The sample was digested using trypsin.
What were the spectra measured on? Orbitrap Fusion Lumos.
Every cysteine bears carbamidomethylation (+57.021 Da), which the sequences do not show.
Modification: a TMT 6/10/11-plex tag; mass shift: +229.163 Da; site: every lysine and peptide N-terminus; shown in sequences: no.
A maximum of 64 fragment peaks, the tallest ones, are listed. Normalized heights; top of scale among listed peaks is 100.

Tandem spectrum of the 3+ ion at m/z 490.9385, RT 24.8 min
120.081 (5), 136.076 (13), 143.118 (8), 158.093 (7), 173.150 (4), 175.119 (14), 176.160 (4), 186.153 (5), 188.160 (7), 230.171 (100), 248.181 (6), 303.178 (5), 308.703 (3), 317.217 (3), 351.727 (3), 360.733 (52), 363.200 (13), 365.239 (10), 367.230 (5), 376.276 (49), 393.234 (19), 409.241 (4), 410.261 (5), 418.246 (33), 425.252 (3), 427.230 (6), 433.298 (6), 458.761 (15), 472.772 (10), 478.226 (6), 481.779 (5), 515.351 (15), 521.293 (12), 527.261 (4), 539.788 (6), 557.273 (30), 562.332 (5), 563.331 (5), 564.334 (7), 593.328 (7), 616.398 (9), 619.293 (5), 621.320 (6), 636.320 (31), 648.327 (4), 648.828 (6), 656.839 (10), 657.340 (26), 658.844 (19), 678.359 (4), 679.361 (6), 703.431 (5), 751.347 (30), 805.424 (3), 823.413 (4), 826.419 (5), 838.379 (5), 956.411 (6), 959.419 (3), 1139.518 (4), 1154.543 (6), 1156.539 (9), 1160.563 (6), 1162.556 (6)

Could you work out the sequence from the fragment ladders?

Precursor neutral mass is 1469.794 Da (m/z 490.9385, charge state 3+).

b ladder as read from the N-terminus, with a proton (1.007) as the base:
b1 393.234: +392.227 = Y with the terminal +229.16
b2 521.293: +128.059 = Q
b3 636.320: +115.027 = D
b4 751.347: +115.027 = D
b5 838.379: +87.032 = S
(MH+ - H2O) less the final b ion: 614.41 = residues not identified by this step

These steps get as far as YQDDS[614.41 Da], leaving the gaps open.

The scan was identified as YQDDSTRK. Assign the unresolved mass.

TRK(tmt) accounts for the 614.41 gap (calc. 614.407).
Total: 1469.788 Da calculated, 1469.794 Da from the precursor.

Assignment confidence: almost certain, 99%
Ions assigned: 136.076 is immonium Y, 230.171 is whole tag, 308.703 is y3-17^2, 317.217 is y3^2, 351.727 is y4-18^2, 360.733 is y4^2, 365.239 is a1, 376.276 is y1, 393.234 is b1, 409.241 is y5-18^2, 418.246 is y5^2, 515.351 is y2-17, 521.293 is b2, 539.788 is y7^2, 616.398 is y3-17, 619.293 is b3-17, 636.320 is b3, 703.431 is y4-17, 751.347 is b4, 838.379 is b5